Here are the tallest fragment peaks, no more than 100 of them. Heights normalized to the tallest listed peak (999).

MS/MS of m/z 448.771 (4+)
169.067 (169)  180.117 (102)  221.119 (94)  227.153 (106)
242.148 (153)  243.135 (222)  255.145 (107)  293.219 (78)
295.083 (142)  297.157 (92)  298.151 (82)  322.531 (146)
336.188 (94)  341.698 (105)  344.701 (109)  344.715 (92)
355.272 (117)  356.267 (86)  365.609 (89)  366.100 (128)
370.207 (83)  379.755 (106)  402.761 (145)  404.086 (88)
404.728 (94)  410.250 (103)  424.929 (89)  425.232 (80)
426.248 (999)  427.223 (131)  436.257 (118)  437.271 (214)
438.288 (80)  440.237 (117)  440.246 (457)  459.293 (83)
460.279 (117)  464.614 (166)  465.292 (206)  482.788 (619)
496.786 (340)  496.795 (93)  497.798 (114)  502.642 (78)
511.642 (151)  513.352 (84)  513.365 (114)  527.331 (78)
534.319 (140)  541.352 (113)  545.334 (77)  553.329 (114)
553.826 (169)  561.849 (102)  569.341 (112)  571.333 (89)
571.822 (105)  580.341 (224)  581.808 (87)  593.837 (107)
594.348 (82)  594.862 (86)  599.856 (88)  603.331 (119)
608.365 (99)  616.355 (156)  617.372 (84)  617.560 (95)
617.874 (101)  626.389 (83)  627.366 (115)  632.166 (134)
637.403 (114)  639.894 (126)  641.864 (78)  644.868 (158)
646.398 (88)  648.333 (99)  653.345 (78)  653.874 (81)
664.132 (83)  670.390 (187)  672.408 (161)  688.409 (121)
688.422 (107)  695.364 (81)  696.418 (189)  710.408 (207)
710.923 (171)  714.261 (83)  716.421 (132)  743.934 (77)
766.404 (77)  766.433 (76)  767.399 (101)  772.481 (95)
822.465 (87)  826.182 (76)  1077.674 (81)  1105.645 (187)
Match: IGKRNFYIIKWLQL
ID confidence: 0.99
Next best: none found
Mods: none | Calculated mass: 1791.0559 Da | Matched intensity: 22% | Backbone bonds with an ion: 8 of 13 | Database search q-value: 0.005 | Protein: Tyrosine--tRNA ligase, mitochondrial (Yars2, Q8BYL4)
Matched peaks:
  440.246 b7++
  496.786 b8++
  243.135 y2-NH3+
  710.408 b11++
  670.390 y5-NH3+
  1105.645 b9+
  242.148 y2-H2O+
  511.642 b12+++
  716.421 b6+
  553.329 b9++
  541.352 a5+
  569.341 b5+
  688.422 a6+
  617.874 b10++ isotope
  608.365 b10-H2O++
  822.465 b13-NH3++
  617.372 b10++
  438.288 b4-NH3+

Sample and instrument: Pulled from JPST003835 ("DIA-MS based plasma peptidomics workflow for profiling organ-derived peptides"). Sampled organism(s): Mus musculus. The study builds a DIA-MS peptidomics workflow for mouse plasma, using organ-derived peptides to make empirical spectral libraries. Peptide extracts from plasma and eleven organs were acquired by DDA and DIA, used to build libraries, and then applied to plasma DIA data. Sample conditions: material: kidney; extract: endogenous peptide extract. The peptides were not produced by a protease digestion step. Data were collected on timsTOF HT.